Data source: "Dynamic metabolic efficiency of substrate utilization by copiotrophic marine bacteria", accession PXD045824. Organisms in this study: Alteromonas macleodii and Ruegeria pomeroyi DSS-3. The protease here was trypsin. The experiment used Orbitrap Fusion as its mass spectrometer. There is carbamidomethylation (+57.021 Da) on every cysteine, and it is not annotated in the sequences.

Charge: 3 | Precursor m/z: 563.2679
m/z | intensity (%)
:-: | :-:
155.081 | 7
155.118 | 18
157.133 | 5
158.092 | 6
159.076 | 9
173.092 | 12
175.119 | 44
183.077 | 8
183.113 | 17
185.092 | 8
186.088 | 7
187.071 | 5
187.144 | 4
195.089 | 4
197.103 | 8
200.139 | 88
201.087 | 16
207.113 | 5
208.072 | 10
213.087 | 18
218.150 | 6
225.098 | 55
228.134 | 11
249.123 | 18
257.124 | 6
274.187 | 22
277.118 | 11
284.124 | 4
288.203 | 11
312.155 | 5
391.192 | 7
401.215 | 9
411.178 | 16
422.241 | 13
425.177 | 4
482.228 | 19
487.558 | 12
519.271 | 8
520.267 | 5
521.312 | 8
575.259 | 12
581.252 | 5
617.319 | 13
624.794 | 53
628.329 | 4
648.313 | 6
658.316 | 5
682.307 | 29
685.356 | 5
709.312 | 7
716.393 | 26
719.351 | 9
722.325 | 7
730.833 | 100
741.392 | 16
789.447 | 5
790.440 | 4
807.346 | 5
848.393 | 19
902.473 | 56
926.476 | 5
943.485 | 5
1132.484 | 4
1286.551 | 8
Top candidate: NIPDVADRASEETDR (almost certain, 99%)
Modifications: none
Intensity explained: 46%
From protein: RNA polymerase-binding transcription factor DksA (dksA, Q5LQH9)
Protein positions: 74-88
Organism: Ruegeria pomeroyi
Measured neutral mass: 1686.782 Da
Identified fragments: y1-17 = 158.09, internal-AS = 159.08, y1 = 175.12, internal-PD-28 = 185.09, internal-AD = 187.07, a2 = 200.14, internal-PD = 213.09, b2 = 228.13, internal-PDV = 312.16, y3 = 391.19, y8^2 = 482.23, y13^3 = 487.56, y10^2 = 575.26, y11^2 = 624.79, y12^2 = 682.31, y13-17^2 = 722.33, y13^2 = 730.83, y7 = 807.35, y10-17 = 1132.48
Likely co-fragmented peptide: EAGQGYVGFAK [z=2] - b2 = 201.09, y2 = 218.15, y4 = 422.24, y5 = 521.31, y7 = 741.39, y9 = 926.48